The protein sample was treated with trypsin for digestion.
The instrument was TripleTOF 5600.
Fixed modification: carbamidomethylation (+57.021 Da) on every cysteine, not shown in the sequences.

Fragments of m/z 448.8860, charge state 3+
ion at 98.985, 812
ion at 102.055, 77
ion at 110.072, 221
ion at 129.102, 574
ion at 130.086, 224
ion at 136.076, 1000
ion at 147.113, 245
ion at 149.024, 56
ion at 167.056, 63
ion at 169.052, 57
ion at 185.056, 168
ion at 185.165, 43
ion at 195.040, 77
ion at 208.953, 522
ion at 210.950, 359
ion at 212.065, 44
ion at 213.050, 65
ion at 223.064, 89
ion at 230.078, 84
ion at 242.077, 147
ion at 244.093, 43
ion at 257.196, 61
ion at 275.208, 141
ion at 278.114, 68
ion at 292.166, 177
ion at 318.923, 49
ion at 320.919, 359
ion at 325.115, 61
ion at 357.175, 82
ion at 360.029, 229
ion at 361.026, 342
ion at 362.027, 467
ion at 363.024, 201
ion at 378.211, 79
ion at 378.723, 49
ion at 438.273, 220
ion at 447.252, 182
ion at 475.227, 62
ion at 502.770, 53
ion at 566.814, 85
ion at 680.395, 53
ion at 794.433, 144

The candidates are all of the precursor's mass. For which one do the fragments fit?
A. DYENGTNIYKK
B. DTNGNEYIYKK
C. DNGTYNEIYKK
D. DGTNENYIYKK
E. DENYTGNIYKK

Answer: C
Matched b and y ion counts: 3 for A, 3 for B, 6 for C, 3 for D and 3 for E.

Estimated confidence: firm, 99%
Fragment annotation:
- immonium Y, 136.076
- y1-H2O, 129.102
- y1, 147.113
- y1-NH3, 130.086
- y3, 438.273
- y6, 794.433
- y2, 275.208
- b2, 230.078
- int NEI, 357.175
- immonium E, 102.055
- b2-NH3, 213.050
- y2-H2O, 257.196
- y5, 680.395
- b2-H2O, 212.065